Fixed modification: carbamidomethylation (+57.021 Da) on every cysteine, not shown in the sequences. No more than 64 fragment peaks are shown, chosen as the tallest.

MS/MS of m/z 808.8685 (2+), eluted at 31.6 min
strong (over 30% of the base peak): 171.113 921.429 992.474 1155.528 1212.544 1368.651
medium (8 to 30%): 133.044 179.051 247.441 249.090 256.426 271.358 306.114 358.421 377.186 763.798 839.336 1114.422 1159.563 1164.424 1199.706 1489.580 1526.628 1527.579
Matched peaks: {"y8": 921.429, "y9": 992.474, "y10": 1155.528, "y11": 1212.544, "y13": 1368.651, "b2": 249.090, "b3": 306.114}
Suggested sequence: TM(ox)GVGYATNDDSTIR
Certainty: highly likely
Lower-ranked matches: n/a
Precursor error: +4.7 ppm
Share of listed intensity explained: 46%
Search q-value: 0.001
Source protein: 1,3-beta-glucanosyltransferase (AO090010000654, Q2TW91)
Taxon: Aspergillus oryzae
Measured neutral mass: 1615.722 Da

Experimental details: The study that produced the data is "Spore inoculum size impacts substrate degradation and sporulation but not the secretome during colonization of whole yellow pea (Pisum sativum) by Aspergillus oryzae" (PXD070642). Species listed for the study: Lathyrus oleraceus and Aspergillus oryzae RIB40. Recorded for this sample: material: aqueous extract of colonized pea; time: 7 days; medium: whole yellow pea (solid-state fermentation). Proteolytic enzyme: trypsin. For these measurements the instrument was Orbitrap Exploris 480.